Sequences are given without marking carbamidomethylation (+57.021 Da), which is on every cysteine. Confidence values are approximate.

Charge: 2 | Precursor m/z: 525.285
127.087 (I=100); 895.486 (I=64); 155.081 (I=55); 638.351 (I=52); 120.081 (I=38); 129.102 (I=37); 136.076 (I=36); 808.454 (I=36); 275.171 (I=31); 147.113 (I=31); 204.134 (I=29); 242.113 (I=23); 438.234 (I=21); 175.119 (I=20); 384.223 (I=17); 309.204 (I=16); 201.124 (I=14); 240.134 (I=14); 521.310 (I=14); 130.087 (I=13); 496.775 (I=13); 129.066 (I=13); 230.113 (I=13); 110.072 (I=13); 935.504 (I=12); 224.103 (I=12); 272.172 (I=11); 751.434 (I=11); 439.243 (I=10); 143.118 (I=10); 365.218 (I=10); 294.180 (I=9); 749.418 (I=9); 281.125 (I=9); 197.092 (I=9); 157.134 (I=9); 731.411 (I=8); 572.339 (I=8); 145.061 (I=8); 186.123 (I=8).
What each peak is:
147.113 y(1) +K
204.134 y(2) +G
275.171 y(3) +A
438.234 y(4) +Y
638.351 y(6) +LS
751.434 y(7) +L
808.454 y(8) +G
895.486 y(9) +S
496.775 y(10)^2 +P
155.081 b(2) +GP
242.113 b(3) +S
129.102 y(1)-18
130.087 y(1)-17
186.123 y(2)-18
439.243 y(9)-18^2
224.103 b(3)-18
281.125 b(4)-18
127.087 a(2)
129.066 int(AG)
145.061 int(SG)
201.124 int(LS)
136.076 Imm-Y
First choice: GPSGLLSYAGK
Estimated confidence: 99%
Calculated mass: 1048.5553 Da | Intensity explained: 72% | Bond coverage: 9 of 10 | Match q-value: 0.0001 | From protein: NADH-cytochrome b5 reductase 1 (Cyb5r1, Q9DB73) | Order not shown by the fragments: L6-S7

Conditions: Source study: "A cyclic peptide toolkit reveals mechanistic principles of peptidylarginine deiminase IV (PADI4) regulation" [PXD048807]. Source organism: Mus musculus. The study develops cyclic peptide modulators of the citrullinating enzyme PADI4. A biotinylated inert PADI4 binder (bio-PADI4_7) or its scrambled control was used to pull down PADI4 and its interacting proteins from mouse embryonic stem cells stably expressing human PADI4. The cells were grown in serum medium or in KSR/2i medium, which activates PADI4, in triplicate. Experimental condition: strain: E14 mouse embryonic stem cells; material: cell lysate; genotype: stable expression of human PADI4; extract: cyclic peptide pull-down. Proteins were proteolysed with trypsin. The fragmentation method was HCD, and the measurements were made on Q Exactive.